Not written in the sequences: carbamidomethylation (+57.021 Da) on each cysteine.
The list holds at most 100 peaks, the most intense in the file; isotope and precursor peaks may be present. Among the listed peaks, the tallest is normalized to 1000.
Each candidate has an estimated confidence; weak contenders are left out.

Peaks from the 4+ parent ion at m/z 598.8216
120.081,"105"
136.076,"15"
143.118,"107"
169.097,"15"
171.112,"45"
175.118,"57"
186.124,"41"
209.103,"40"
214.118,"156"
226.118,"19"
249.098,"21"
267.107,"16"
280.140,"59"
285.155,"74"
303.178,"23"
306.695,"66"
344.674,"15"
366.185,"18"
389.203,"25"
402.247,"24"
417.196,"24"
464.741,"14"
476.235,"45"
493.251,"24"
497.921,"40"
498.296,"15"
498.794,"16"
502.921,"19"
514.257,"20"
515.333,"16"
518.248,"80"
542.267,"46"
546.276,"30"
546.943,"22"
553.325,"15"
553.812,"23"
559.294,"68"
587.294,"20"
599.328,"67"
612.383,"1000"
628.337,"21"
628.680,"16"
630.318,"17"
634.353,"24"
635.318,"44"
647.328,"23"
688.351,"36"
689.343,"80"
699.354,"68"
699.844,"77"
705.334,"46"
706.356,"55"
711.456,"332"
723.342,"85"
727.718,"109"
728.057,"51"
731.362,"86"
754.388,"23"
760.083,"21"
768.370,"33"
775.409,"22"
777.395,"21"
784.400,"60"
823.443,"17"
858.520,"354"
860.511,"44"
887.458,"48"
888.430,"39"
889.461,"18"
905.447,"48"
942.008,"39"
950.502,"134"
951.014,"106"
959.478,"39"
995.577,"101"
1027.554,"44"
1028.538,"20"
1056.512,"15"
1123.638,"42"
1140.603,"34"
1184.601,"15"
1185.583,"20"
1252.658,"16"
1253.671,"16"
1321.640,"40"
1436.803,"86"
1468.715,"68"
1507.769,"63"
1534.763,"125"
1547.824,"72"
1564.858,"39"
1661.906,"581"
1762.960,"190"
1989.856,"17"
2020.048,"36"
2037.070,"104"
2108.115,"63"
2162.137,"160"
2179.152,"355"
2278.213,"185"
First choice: [Carbamyl]-AVAAHHTPQALEQHFVPLVQR (80%)
Precursor neutral mass: 2391.257 Da
Annotation:
612.383,y5
1661.906,y14
2179.152,y19
858.520,y7
711.456,y6
1762.960,y15
2278.213,y20
2162.137,y19-NH3
214.118,b2
950.502,y16++
1534.763,b14
143.118,int(VA-CO)
120.081,immonium F
2037.070,y17
995.577,y8
1436.803,y12
731.362,b7
285.155,b3
1547.824,y13-NH3
699.354,b13++
306.695,y5++
2108.115,y18
280.140,int(AAH)
175.118,y1
171.112,int(VA)
635.318,b12++
1123.638,y9
186.124,a2
209.103,int(AH)
942.008,y16-NH3++
1564.858,y13
2020.048,y17-NH3
1140.603,b11
402.247,y3
493.251,b5
417.196,int(AAHH)
553.812,y9-NH3++
303.178,y2
760.083,y20+++
514.257,b10++
226.118,int(PQ)
366.185,b7++
630.318,b6
515.333,y4
498.794,y8++ isotope
1253.671,y10 isotope
1252.658,y10
498.296,y8++

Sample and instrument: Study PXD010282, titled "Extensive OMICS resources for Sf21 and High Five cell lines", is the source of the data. The study covers Spodoptera frugiperda and Trichoplusia ni. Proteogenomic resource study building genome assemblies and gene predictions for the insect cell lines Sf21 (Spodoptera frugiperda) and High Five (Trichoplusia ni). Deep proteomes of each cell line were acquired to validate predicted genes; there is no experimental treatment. The sample: strain: High Five; material: cells; extract: tryptic peptides, high pH reversed-phase prefractionated; method: MaxQuant Andromeda peak list, HCD FTMS. Digestion enzyme: trypsin. The peak lists were processed by MaxQuant, which moves fragments of known charge to their 1+ m/z.